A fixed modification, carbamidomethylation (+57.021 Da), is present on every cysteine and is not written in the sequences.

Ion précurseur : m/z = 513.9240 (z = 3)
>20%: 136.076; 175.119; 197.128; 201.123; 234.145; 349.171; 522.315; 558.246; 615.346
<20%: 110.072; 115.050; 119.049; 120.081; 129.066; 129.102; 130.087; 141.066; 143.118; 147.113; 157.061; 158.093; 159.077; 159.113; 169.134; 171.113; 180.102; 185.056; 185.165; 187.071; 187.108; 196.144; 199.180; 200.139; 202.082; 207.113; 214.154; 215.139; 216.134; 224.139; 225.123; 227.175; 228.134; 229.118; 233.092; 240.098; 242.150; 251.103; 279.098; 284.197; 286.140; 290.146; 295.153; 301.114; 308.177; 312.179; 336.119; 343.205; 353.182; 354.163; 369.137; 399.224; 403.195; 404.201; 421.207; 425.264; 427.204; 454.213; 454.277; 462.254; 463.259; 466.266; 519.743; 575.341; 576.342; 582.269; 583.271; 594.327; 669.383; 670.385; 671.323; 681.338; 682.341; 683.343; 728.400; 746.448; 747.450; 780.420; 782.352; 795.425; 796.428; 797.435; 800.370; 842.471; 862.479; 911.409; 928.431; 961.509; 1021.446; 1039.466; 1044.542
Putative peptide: QLEIQQEIMHDR (confidence 0.50) / QLELQQEIMHDR (confidence 0.50)
I/L variants: identical fragment masses.
Precursor neutral mass: 1538.750 Da
Assigned peaks for the leading candidate:
imm H 110.07
y1-NH3 158.09
y1 175.12
a2 214.15
b2-H2O 224.14
b2-NH3 225.12
b2 242.15
y2 290.15
b3-H2O 353.18
b3-NH3 354.16
y3 427.20
b4-H2O 466.27
y8-H2O++ 519.74
y4 558.25
b5-H2O 594.33
y5 671.32
y6 800.37
y7-NH3 911.41
y7 928.43
y8-NH3 1039.47

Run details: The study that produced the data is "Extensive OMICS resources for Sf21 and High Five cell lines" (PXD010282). The study covers Spodoptera frugiperda and Trichoplusia ni. Experimental condition: strain: Sf21; material: cells; extract: tryptic peptides, high pH reversed-phase prefractionated; method: MaxQuant Andromeda peak list, HCD FTMS. Peptides were produced with trypsin as the protease. Multiply charged fragments may be listed at their singly charged m/z, since the data were charge-deconvoluted.